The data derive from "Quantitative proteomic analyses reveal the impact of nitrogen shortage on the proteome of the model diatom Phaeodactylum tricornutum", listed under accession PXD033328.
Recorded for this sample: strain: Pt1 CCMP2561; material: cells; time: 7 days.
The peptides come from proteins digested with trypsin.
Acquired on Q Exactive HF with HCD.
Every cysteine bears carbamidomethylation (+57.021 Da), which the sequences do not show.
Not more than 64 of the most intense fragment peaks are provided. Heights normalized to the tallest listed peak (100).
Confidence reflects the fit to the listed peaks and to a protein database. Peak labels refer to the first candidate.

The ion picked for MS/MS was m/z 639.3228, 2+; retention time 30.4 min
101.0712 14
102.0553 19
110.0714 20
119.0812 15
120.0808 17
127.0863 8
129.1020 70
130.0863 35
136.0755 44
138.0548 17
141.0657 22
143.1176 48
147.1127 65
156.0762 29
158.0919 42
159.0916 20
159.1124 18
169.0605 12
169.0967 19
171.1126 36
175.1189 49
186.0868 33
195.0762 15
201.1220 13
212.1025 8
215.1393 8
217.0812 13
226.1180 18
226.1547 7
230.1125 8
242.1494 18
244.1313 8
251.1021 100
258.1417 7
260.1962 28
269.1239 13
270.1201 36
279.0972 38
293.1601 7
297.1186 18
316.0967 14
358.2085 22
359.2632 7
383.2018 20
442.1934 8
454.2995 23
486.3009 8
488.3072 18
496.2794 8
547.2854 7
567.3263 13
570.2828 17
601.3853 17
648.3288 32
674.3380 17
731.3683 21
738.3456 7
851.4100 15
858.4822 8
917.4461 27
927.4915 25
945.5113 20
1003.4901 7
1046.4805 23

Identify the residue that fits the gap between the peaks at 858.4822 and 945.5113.
The observed gap, 87.0291, agrees with the residue mass of serine (S), 87.0320.

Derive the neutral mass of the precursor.
Neutral mass: 1276.631 Da; formula: (m/z − 1.00728) × 2.

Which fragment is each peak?
m/z 147.11: y1
m/z 260.20: y2
m/z 359.26: y3
m/z 488.31: y4
m/z 601.39: y5
m/z 858.48: y7
m/z 945.51: y8
m/z 186.09: b2
m/z 129.10: y1-H2O
m/z 130.09: y1-NH3
m/z 169.06: b2-NH3
m/z 269.12: b3-CH4SO
m/z 316.10: b3-NH3
m/z 158.09: a2
m/z 101.07: imm. Q
m/z 102.06: imm. E

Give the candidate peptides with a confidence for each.
NAM[+15.9949]SEQLEVIK
Confidence: high